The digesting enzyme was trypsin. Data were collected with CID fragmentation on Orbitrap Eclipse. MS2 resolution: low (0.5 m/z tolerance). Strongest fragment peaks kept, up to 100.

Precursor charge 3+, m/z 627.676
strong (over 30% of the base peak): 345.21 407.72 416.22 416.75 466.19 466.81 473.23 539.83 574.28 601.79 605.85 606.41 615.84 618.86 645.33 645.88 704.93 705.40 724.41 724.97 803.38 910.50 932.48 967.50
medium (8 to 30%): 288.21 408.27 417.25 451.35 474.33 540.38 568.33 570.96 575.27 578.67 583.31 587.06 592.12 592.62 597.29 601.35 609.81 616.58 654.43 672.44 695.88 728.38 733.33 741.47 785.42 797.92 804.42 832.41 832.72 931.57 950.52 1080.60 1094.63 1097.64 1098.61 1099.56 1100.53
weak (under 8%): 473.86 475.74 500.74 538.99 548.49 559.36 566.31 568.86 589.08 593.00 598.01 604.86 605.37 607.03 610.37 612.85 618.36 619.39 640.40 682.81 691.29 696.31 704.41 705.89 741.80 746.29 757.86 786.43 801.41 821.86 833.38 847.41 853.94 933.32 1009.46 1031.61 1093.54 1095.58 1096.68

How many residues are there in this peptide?
18 residues in total.

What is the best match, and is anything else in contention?
(tmtpro)-GGGGVTVVFGTATGPGSR
Probability correct: 0.99

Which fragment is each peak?
416.22 y4; 473.23 y5; 475.74 y10^2; 539.83 b9^2; 568.33 b10^2; 574.28 y6; 575.27 y6 isotope; 609.81 b11-H2O^2; 618.86 b11^2; 645.33 y7; 654.43 b12^2; 695.88 b13-H2O^2; 704.93 b13^2; 724.41 b14-H2O^2; 728.38 y8-H2O; 733.33 b6 or b14^2; 746.29 y8; 785.42 y9-H2O; 786.43 y9-H2O isotope; 803.38 y9; 804.42 y9 isotope; 832.41 b7; 853.94 b17^2; 931.57 b8; 950.52 y10

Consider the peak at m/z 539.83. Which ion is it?
Ion b9^2 is the peak at m/z 539.83: the first 9 residues (GGGGVTVVF), charge 2+.